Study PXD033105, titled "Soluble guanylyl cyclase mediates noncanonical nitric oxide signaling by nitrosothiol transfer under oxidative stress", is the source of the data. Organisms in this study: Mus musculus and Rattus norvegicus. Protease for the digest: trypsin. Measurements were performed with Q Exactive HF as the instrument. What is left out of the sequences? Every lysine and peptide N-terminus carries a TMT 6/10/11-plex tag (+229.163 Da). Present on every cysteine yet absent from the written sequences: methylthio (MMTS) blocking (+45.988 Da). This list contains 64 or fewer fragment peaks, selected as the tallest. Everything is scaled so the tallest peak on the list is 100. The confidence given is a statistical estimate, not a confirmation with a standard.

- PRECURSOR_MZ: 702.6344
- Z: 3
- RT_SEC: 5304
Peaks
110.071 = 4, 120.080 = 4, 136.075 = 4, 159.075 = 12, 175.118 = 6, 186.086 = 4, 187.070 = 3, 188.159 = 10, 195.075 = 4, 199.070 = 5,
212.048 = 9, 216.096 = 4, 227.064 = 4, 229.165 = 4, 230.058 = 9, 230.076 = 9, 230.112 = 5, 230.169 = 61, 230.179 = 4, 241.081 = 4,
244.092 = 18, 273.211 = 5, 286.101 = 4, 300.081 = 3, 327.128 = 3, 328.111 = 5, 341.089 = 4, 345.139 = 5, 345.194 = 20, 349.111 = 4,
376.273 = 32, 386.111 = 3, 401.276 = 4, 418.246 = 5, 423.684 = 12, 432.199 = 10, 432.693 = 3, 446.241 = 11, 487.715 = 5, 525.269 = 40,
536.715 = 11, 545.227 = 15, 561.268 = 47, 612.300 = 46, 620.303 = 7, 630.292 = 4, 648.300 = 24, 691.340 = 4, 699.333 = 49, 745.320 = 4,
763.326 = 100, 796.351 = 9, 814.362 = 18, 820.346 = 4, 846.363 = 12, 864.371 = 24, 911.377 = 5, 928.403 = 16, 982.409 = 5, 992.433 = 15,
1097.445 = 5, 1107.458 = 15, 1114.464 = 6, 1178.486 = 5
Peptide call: DTDSDTQDANDSSCK
Probability correct: 99%
Precursor mass error: -5.6 ppm
Backbone bonds with an ion: 14 of 14
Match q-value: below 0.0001
Measured neutral mass: 2104.881 Da
Explained peaks: [(376.27, "y1"), (525.27, "y2"), (612.30, "y3"), (699.33, "y4"), (814.36, "y5"), (928.40, "y6"), (1114.46, "y8"), (345.19, "b1"), (446.24, "b2"), (561.27, "b3"), (648.30, "b4"), (763.33, "b5"), (864.37, "b6"), (992.43, "b7"), (1107.46, "b8"), (1178.49, "b9"), (796.35, "y5-H2O"), (911.38, "y6-NH3"), (982.41, "y7-NH3"), (1097.45, "y8-NH3"), (630.29, "b4-H2O"), (745.32, "b5-H2O"), (846.36, "b6-H2O"), (418.25, "a2"), (620.30, "a4"), (159.08, "int DA-CO"), (186.09, "int AN"), (187.07, "int DA"), (216.10, "int QD-CO"), (230.08, "int ND"), (230.11, "int TQ"), (244.09, "int QD"), (327.13, "int DTQ-H2O"), (345.14, "int DTQ"), (230.17, "tag ion")]